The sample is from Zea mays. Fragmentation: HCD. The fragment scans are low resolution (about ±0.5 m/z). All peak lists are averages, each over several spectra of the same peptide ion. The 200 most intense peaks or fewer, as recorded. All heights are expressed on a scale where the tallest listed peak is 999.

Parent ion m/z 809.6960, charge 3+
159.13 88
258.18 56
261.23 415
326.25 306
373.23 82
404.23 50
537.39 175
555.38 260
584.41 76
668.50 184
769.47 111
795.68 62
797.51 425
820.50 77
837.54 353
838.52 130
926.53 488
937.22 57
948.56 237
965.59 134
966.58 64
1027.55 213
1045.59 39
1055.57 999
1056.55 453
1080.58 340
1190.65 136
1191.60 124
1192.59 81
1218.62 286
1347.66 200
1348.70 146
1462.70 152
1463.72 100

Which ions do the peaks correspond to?
261.23: y2, 537.39: y4, 837.54: y7, 965.59: y8, 1080.58: y9, 555.38: b4, 668.50: b5, 797.51: b6, 926.53: b7, 1055.57: b8, 1218.62: b9, 1347.66: b10, 1462.70: b11, 795.68: b12^2, 820.50: y7-17, 948.56: y8-17, 769.47: a6, 1027.55: a8, 1190.65: a9, 326.25: b2-17 or y5^2, 159.13: imm W, 838.52: y7 iso1, 966.58: y8 iso1, 1056.55: b8 iso1, 1348.70: b10 iso1, 1463.72: b11 iso1

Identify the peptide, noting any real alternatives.
#1 WRPDLEEEYEDQEGNIYNK: almost certain

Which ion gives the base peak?
mz=1055.57; ion=b8; description=the first 8 residues (WRPDLEEE), charge 1+